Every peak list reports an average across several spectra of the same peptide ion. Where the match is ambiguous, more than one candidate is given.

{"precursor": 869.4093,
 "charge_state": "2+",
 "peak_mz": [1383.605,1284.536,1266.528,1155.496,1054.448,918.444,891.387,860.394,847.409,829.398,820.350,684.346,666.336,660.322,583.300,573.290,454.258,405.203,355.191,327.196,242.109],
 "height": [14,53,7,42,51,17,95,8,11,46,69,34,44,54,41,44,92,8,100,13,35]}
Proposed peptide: (ac)-AQLVETYAC(cam)SPATER, 99%
Elemental formula: C73H116N20O27S
Backbone bonds with an ion: 10 of 14
Peak identities:
242.109  b2
327.196  a3
355.191  b3
405.203  y3
454.258  b4
573.290  y5
583.300  b5
660.322  y6
666.336  b6-H2O
684.346  b6
820.350  y7
829.398  b7-H2O
847.409  b7
860.394  parent-H2O++
891.387  y8
918.444  b8
1054.448  y9
1155.496  y10
1266.528  y11-H2O
1284.536  y11
1383.605  y12

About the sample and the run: Organism(s): Zea mays. Which fragmentation method? CID.